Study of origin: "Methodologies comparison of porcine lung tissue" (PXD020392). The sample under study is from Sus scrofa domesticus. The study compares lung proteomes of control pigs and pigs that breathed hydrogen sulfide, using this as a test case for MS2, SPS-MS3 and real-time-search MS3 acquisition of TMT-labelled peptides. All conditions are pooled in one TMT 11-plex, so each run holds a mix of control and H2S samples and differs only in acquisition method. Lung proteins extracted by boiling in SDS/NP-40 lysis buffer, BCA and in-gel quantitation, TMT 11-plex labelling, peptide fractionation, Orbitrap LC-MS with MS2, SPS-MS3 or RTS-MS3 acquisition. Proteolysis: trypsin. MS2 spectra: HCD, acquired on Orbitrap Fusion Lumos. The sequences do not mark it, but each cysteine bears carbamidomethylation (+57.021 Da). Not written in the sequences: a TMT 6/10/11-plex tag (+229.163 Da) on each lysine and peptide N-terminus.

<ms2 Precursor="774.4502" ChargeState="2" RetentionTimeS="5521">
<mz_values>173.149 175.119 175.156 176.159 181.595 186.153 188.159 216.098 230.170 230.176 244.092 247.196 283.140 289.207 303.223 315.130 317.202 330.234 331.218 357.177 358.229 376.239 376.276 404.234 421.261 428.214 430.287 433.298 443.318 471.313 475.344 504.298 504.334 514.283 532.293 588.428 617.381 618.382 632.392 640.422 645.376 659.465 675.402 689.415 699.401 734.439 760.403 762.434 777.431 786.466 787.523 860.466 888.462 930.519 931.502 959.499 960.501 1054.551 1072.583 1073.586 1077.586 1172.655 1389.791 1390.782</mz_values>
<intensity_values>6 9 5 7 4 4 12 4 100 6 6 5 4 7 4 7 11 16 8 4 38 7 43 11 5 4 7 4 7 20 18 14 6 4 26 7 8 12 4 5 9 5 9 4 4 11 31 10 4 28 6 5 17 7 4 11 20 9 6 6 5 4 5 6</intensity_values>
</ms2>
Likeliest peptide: QLFGSPGQQK - 99%
Elemental formula: C64[13C]8H116N16[15N]2O19
Calculated mass: 1546.8873 Da
Mass error: -1.0 ppm
Intensity explained: 47%
Bond coverage: 9 of 9
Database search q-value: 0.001
Neutral mass: 1546.886 Da
Cleavage: one end was not made by the enzyme
Matched peaks: 230.170 is cleaved tag | 376.276 is y1 | 358.229 is b1 | 786.466 is y5 | 471.313 is b2 | 330.234 is a1 | 618.382 is b3 | 734.439 is a5 | 762.434 is b5 | 675.402 is b4 | 930.519 is y7 | 443.318 is a2 | 504.334 is y2 | 1077.586 is y8 | 689.415 is y4 | 1172.655 is y9-H2O | 283.140 is PGQ internal | 632.392 is y3